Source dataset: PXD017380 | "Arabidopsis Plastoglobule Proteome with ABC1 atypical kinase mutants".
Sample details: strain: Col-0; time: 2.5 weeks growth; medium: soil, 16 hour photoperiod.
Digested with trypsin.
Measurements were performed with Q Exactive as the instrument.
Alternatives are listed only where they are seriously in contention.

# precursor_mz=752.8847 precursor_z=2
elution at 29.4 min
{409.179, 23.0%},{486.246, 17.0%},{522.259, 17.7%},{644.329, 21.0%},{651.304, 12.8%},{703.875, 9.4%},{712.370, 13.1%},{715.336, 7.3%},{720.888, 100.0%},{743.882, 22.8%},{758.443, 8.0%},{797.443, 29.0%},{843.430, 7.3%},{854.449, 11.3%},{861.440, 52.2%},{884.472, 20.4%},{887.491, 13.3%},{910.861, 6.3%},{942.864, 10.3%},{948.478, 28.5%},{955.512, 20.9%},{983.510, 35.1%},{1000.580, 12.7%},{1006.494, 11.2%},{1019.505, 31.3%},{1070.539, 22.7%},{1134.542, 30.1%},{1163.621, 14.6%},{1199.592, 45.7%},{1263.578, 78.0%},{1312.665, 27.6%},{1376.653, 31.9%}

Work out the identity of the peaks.
409.179 y3 +M(+15.99)DK, 522.259 y4 +I, 651.304 y5 +E, 861.440 y7 +PL, 948.478 y8 +S, 1019.505 y9 +A, 1134.542 y10 +D, 1263.578 y11 +E, 1376.653 y12 +L, 644.329 b6, 854.449 b8 +PL, 983.510 b9 +E, 797.443 y7-CH4SO, 843.430 y7-H2O, 884.472 y8-CH4SO, 1070.539 y10-CH4SO, 1312.665 y12-CH4SO, 955.512 a9, 720.888 p-CH4SO^2, 743.882 p-H2O^2, 715.336 int. PLEIM(+15.99)D

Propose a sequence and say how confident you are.
1. KLEDASPLEIM(+15.99)DK (prob. 99%)

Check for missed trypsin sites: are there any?
The missed-cleavage count is 1, with no cut after K1.

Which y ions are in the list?
y3, y4, y5, y7, y8, y9, y10, y11 and y12.

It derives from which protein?
5'-adenylylsulfate reductase 2, chloroplastic (APR2, P92981), residues 91 to 103; the same sequence is also encoded elsewhere (other genes: 4).